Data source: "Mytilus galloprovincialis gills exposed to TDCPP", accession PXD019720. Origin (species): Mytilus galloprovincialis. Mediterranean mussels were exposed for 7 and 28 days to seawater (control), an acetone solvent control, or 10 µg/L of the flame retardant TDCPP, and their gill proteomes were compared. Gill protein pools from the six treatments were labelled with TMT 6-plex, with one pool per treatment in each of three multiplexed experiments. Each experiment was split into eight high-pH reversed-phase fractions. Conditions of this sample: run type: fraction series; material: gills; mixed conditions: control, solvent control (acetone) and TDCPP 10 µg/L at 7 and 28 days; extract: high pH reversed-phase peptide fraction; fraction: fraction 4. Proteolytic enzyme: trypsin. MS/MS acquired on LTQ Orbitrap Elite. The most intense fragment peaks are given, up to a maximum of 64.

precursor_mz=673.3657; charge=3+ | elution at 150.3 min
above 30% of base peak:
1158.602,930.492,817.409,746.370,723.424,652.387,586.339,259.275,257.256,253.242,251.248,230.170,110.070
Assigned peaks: 652.387 [y3], 723.424 [y4], 586.339 [b3], 746.370 [b4], 817.409 [b5], 930.492 [b6], 1158.602 [b8], 110.070 [H immonium], 230.170 [intact tag]
First choice: [TMT6plex]-NIEC[Carbamidomethyl]AIIDHAFEK[TMT6plex]
Conf.: near certain
Lower-ranked matches: none
Modifications: a TMT 6/10/11-plex tag on the N-terminus, carbamidomethylation on C4 and a TMT 6/10/11-plex tag on K13; Calculated mass: 2017.0708 Da; Explained intensity: 71%; Bond coverage: 7 of 12; From protein: Glutamate synthase (NADPH/NADH) (MGAL_10B036620, A0A8B6CAD4); Organism: Mytilus galloprovincialis; Precursor neutral mass: 2017.075 Da; Residues the ladder does not order: N1-E3, I7-D8, F11-K13